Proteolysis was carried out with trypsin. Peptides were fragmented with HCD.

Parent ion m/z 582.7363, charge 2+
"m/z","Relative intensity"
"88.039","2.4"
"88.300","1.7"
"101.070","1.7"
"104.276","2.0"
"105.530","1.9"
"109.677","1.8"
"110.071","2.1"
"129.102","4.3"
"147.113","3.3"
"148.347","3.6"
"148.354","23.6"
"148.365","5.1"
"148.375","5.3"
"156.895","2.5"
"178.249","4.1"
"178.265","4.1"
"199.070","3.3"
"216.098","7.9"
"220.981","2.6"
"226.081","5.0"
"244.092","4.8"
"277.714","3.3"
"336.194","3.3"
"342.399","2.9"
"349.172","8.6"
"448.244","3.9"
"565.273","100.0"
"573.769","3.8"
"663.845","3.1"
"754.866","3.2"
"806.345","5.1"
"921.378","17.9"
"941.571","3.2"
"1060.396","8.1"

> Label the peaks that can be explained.
88.039 imm. D; 129.102 y1-H2O; 147.113 y1; 216.098 a2; 226.081 b2-H2O; 244.092 b2; 349.172 y3; 448.244 y4; 806.345 y7; 921.378 y8

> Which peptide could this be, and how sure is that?
NEDNDEVSDK
Match confidence: 99%
Close rivals: none

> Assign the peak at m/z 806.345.
That peak, m/z 806.345, is y7: the last 7 residues (NDEVSDK), charge 1+.

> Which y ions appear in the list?
y1, y3, y4, y7 and y8.